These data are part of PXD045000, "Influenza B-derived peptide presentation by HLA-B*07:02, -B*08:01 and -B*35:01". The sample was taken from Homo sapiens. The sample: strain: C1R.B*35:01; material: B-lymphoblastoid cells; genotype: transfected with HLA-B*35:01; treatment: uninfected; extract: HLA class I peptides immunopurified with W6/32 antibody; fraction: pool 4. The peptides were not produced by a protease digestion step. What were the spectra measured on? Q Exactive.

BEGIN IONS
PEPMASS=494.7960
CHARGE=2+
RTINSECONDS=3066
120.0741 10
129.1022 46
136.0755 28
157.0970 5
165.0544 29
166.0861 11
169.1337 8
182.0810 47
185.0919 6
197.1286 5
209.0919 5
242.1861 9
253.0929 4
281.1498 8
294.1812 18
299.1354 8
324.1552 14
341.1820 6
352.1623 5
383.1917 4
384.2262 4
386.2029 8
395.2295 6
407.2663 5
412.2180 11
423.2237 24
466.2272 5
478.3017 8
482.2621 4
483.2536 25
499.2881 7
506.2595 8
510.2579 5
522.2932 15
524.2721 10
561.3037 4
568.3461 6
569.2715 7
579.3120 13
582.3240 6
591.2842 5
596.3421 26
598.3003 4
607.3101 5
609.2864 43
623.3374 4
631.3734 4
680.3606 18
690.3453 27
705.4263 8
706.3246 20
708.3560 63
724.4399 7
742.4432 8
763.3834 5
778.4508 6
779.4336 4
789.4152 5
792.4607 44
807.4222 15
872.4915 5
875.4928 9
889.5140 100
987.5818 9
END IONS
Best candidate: VPSNLALKF
Conf.: high
Other candidates: none
Modifications: none
Molecular formula: C47H77N11O12
Theoretical neutral mass: 987.5753 Da
Mass error: +2.2 ppm
Explained intensity: 33%
Protein match: Ras-related protein Rab-33A (RAB33A, Q14088)
Protein positions: 161-169
Precursor neutral mass: 987.577 Da
Ions assigned:
- y1, 166.09
- a2, 169.13
- b2, 197.13
- y2, 294.18
- int. PSN, 299.14
- int. SNLA, 386.20
- y3, 407.27
- int. PSNL, 412.22
- y4, 478.30
- int. PSNLA, 483.25
- b6, 582.32
- int. PSNLAL, 596.34
- y6, 705.43
- y7, 792.46
- y8-NH3, 872.49
- y8, 889.51
Looks chimeric with: TPSPPEVVY [z=2] - y1 182.08, y2 281.15, b4 383.19, b6 609.29, b7 708.36, b8 807.42